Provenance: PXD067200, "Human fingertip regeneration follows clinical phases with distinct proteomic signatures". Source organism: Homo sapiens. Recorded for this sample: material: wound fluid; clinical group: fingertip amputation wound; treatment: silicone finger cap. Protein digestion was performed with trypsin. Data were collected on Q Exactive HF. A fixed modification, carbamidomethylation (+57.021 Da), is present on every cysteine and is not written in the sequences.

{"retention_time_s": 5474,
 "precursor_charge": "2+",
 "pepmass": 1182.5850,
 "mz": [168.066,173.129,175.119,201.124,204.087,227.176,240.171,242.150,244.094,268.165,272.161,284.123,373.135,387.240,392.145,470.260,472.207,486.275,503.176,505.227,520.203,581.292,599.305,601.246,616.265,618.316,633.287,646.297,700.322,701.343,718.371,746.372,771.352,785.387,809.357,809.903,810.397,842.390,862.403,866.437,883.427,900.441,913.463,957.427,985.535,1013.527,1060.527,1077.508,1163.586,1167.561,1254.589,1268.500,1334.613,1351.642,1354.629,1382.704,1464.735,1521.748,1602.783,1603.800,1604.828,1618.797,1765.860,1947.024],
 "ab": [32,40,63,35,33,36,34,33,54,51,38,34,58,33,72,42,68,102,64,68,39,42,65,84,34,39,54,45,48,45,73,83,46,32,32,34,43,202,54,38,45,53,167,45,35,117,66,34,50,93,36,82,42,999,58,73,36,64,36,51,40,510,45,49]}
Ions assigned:
  175.12 y1
  227.18 b2
  242.15 int(LQ)
  244.09 int(QD)
  268.17 int(PGI)
  373.14 int(QDE)
  392.15 int(DEF)
  470.26 b4
  472.21 y3
  520.20 int(QDEF)
  581.29 b5-H2O
  599.31 b5
  601.25 y4
  700.32 y5
  746.37 b6
  771.35 y6
  809.90 y15²⁺
  810.40 y15²⁺+i
  842.39 y7
  883.43 y16²⁺
  900.44 b8
  957.43 y8
  985.54 a9
  1013.53 b9
  1167.56 y10
  1254.59 y11
  1334.61 y12-NH3
  1351.64 y12
  1464.74 y13
  1521.75 y14
  1618.80 y15
  1765.86 y16
Proposed peptides:
#1 LLQDEFPGIPSPLDAAVECHR | high, 99%
Modified residues: only the fixed ones
Monoisotopic mass: 2363.1580 Da
Error: -1.1 ppm
Matched intensity: 66%
Protein: Hemopexin (HPX, P02790)
Location: 131-151
Measured neutral mass: 2363.155 Da
Residues the ladder does not order: Q3-D4, P12-L13, C19-H20